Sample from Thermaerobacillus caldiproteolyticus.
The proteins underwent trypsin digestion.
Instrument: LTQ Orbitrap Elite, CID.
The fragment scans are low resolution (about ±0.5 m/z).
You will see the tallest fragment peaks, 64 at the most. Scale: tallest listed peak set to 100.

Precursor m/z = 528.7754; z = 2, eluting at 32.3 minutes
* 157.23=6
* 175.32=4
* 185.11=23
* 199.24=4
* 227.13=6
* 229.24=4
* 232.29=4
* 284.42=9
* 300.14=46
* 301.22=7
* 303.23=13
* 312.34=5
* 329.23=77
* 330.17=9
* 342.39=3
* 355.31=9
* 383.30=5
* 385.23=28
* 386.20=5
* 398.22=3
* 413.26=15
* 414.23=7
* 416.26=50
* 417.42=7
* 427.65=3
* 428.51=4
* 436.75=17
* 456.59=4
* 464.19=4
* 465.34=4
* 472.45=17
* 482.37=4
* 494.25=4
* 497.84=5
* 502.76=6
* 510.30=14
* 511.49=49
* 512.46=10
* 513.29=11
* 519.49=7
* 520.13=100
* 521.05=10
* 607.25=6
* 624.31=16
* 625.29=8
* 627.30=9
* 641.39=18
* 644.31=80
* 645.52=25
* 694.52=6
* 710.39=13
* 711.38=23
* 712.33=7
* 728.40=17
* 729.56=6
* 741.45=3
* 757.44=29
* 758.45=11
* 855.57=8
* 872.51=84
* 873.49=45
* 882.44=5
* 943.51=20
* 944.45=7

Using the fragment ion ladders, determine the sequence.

With m/z 528.7754 and charge 2+, the precursor has a neutral mass of 1055.536 Da.

Series: y; read from: C-terminus; start: water plus a proton (19.018):
y2 232.29: +213.27 = a gap (could be G + R, or N + V, in either order)
y3 329.23: +96.94 = P
y4 416.26: +87.03 = S
y6 644.31: +228.05 = a gap (could be D + L/I, or E + V, or M + P, or N + N, in either order)
y7 757.44: +113.13 = L/I
y8 872.51: +115.07 = D
y9 943.51: +71.00 = A
Subtract the last y ion from the whole peptide (MH+): 113.03 = L/I

Take a proton (1.007) as the start and read the b series from the N-terminus:
b2 185.11: +184.10 = a gap (could be A + L/I, or P + S, in either order)
b3 300.14: +115.03 = D
b4 413.26: +113.12 = L/I
b6 641.39: +228.13 = a gap (could be D + L/I, or E + V, or M + P, or N + N, in either order)
b7 728.40: +87.01 = S
b9 882.44: +154.04 = a gap (could be G + P, in either order)
The last b ion falls 156.09 short of MH+ minus water, which corresponds to R

Between the cleavages of b 882.44 and y 232.29, by the precursor mass: 57.18 = G

What the steps support is LADL[gap 228.13]SPGR; they leave the rest open. Leu and Ile weigh the same, so both are written L.

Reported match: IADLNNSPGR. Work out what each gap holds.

228.13: NN, 228.086 by calculation
The whole peptide comes to 1055.536 Da, against 1055.536 measured.

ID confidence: 99%
Interpreted peaks: 232.29: y2 +GR, 329.23: y3 +P, 416.26: y4 +S, 644.31: y6 +NN, 757.44: y7 +L, 872.51: y8 +D, 436.75: y8²⁺, 943.51: y9 +A, 472.45: y9²⁺, 185.11: b2 +IA, 300.14: b3 +D, 413.26: b4 +L, 641.39: b6 +NN, 728.40: b7 +S, 882.44: b9 +PG, 398.22: y4-H2O, 513.29: y5-NH3, 627.30: y6-NH3, 510.30: b5-NH3, 624.31: b6-NH3, 710.39: b7-H2O, 711.38: b7-NH3, 385.23: a4, 520.13: precursor-H2O²⁺, 417.42: y4 13C, 625.29: b6-NH3 13C, 712.33: b7-NH3 13C, 729.56: b7 13C, 758.45: y7 13C, 873.49: y8 13C, 944.45: y9 13C